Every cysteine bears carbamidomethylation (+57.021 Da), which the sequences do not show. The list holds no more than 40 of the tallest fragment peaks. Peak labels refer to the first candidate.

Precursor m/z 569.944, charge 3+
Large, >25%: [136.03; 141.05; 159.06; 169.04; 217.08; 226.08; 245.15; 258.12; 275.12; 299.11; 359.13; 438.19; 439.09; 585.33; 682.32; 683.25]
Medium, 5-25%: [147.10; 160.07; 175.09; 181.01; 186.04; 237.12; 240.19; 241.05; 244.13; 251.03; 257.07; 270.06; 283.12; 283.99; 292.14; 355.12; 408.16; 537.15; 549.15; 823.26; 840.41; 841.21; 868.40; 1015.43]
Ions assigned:
682.32 → y5+
159.06 → immonium W
258.12 → y2-NH3+
136.03 → immonium Y
275.12 → y2+
169.04 → b2-NH3+
585.33 → y4+
683.25 → y5+ 13C
438.19 → y3+
147.10 → y1+
186.04 → b2+
868.40 → y6+
257.07 → y2-H2O+
283.12 → b5++
270.06 → b3-NH3+
840.41 → b7+
1015.43 → y7+
Peptide candidates:
#1 ANTYDKFWPFYQK: 99%
PTMs: none
Elemental formula: C84H110N18O21
Cleavages seen: 9 of 12
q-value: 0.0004
Neutral mass: 1706.810 Da

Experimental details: Proteolysis was carried out with trypsin. Fragmentation was carried out by HCD. Low-resolution MS/MS; allow 0.5 m/z on fragment masses.